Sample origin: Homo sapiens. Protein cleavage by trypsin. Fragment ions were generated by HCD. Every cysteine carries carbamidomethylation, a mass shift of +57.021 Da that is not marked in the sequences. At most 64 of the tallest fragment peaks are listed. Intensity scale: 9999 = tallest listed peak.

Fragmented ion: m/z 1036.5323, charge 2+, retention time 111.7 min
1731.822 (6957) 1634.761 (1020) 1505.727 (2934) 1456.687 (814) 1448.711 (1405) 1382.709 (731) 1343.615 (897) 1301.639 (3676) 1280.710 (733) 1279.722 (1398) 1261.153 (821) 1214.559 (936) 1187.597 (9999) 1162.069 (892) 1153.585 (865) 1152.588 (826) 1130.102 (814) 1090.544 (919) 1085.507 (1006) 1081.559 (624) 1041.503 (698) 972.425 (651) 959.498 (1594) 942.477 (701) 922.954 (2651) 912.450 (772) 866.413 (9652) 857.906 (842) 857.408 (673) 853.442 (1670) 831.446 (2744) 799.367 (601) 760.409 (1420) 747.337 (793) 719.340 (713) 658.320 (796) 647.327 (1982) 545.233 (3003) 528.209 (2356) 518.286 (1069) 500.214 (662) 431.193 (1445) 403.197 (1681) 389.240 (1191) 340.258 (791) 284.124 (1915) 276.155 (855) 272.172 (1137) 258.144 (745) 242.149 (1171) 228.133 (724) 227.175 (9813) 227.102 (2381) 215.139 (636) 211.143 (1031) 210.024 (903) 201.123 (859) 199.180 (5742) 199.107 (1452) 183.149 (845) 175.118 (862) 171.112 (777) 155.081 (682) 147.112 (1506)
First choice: ILLPEGFNPMQALEELEK with an M+1 precursor
Match confidence: 90%
Mods: none
Chemical formula: C94H151N21O29S
Share of listed intensity explained: 73%
Bonds covered: 16 of 17
From protein: WD repeat-containing protein 81 (WDR81, Q562E7)
Position in protein: 719-736
Taxon: Homo sapiens
Residues whose order the peaks leave open: none
Explained peaks: 147.112 is y1 | 276.155 is y2 | 389.240 is y3 | 518.286 is y4 | 647.327 is y5 | 760.409 is y6 | 831.446 is y7 | 959.498 is y8 | 1090.544 is y9 | 1187.597 is y10 | 1301.639 is y11 | 1448.711 is y12 | 1505.727 is y13 | 1634.761 is y14 | 1731.822 is y15 | 866.413 is y15^2 | 922.954 is y16^2 | 227.175 is b2 | 340.258 is b3 | 258.144 is y2-H2O | 942.477 is y8-NH3 | 857.408 is y15-H2O^2 | 857.906 is y15-NH3^2 | 199.180 is a2 | 183.149 is LP-CO internal | 199.107 is PE-CO internal | 211.143 is LP internal | 227.102 is PE internal | 284.124 is PEG internal | 431.193 is PEGF internal | 545.233 is PEGFN internal